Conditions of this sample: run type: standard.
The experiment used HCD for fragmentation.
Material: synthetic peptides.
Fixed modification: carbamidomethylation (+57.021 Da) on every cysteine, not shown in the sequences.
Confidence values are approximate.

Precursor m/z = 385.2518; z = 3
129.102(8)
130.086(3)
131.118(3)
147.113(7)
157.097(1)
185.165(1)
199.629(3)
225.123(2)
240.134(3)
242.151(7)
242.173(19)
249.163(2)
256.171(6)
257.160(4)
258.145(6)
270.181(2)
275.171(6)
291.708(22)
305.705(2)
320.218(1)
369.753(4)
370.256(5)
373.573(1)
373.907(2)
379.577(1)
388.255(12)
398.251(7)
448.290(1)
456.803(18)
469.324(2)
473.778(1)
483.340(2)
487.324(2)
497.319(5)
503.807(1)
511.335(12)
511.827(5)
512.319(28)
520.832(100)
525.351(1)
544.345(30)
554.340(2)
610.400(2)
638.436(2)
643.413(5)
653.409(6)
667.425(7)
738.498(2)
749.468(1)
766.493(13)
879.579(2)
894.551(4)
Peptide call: IQRIVGVLQK
Certainty: 99%
Modifications: none
Elemental formula: C52H96N16O13
Theoretical neutral mass: 1152.7343 Da
Mass error: -0.6 ppm
Share of listed intensity explained: 79%
Labelled peaks: 129.10: y1-H2O, 130.09: y1-NH3, 147.11: y1, 157.10: internal VG, 199.63: b3^2+, 225.12: b2-NH3, 242.15: b2, 256.17: b4^2+, 257.16: y2-H2O, 258.15: y2-NH3, 270.18: internal IVG, 275.17: y2, 305.71: b5^2+, 370.26: a3, 379.58: p-NH3^3+, 388.26: y3, 398.25: b3, 448.29: y8-NH3^2+, 456.80: y8^2+, 483.34: a4, 487.32: y4, 497.32: internal QRIV, 511.34: b4, 512.32: y9-NH3^2+, 520.83: y9^2+, 544.35: y5, 610.40: b5, 643.41: y6, 667.43: b6, 738.50: a7, 749.47: b7-NH3, 766.49: b7, 879.58: b8